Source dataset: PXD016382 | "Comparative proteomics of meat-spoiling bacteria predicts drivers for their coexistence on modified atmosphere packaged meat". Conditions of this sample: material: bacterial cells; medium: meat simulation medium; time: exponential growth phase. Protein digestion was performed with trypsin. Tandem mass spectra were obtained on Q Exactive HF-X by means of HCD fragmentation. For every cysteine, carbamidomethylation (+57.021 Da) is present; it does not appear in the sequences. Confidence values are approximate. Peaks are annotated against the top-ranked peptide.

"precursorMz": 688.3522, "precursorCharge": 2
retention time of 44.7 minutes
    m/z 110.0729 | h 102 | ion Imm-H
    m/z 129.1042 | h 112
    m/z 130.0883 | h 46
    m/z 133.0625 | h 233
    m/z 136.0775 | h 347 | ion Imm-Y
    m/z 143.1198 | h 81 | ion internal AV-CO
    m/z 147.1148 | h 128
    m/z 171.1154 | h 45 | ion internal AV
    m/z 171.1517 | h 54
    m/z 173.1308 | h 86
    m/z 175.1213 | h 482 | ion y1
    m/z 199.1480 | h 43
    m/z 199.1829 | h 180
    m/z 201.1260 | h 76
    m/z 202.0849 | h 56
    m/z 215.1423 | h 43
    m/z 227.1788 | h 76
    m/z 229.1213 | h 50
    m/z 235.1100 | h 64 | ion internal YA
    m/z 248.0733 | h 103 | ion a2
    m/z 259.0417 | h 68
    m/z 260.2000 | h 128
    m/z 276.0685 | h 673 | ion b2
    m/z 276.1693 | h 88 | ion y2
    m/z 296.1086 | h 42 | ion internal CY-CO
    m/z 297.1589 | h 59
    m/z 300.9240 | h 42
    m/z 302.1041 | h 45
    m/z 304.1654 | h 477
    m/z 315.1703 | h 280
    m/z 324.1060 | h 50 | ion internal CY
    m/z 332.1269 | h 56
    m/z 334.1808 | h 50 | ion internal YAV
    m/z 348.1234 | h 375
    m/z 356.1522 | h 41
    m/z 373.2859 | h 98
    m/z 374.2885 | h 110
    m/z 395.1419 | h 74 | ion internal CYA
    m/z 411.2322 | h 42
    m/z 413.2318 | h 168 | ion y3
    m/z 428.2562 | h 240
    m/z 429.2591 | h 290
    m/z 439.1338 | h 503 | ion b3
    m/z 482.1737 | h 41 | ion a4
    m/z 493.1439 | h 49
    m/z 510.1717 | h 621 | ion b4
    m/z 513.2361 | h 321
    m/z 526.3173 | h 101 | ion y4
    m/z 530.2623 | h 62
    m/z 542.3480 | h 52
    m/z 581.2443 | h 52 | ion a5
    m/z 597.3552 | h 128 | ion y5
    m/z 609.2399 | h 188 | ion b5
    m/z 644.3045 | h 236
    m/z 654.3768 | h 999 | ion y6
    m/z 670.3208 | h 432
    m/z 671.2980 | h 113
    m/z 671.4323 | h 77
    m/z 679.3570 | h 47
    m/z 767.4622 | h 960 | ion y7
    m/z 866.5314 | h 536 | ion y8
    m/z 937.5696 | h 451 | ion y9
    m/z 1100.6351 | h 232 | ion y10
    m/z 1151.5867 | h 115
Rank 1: DCYAVLGAIHTR, 0.99
Formula: C59H94N18O18S
Explained intensity: 59%
Bond coverage: 10 of 11
Order not shown by the fragments: D1-C2